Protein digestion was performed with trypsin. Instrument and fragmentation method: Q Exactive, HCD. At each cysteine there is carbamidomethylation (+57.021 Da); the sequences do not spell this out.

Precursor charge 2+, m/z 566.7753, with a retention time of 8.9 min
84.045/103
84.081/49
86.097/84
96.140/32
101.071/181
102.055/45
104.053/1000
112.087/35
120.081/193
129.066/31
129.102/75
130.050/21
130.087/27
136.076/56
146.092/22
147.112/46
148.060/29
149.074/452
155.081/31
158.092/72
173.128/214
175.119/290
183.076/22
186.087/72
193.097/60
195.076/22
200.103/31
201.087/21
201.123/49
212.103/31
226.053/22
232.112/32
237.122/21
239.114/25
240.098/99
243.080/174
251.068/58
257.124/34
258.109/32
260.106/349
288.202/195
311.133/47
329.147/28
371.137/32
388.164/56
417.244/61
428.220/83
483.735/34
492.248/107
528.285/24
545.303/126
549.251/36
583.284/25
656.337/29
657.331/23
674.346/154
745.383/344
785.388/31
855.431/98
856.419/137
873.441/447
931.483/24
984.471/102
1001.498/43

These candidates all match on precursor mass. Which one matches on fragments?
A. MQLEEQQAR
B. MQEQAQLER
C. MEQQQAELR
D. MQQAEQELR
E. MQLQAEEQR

Choice D (MQQAEQELR).

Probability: 99%
Assigned peaks: Imm-M (104.053), y7 (873.441), b2 (260.106), y6 (745.383), y1 (175.119), y2 (288.202), Imm-Q (101.071), b2-NH3 (243.080), y5 (674.346), y7-NH3 (856.419), y4 (545.303), y8-H2O 2+ (492.248), Imm-E-H2O (84.045), y8-NH3 (984.471), int(EQ-H2O) (240.098), y7-H2O (855.431), Imm-L/I (86.097), y7-H2O 2+ (428.220), y1-NH3 (158.092), y3 (417.244), b3 (388.164), int(QAE-H2O) (311.133), Imm-E (102.055), y8 (1001.498), Imm-R-NH3 (112.087), int(QQ) (257.124), b3-NH3 (371.137), a2 (232.112), int(EQ) (258.109), int(QA) (200.103), y5-H2O (656.337), int(QAE) (329.147), int(AE-H2O) (183.076), int(AE) (201.087)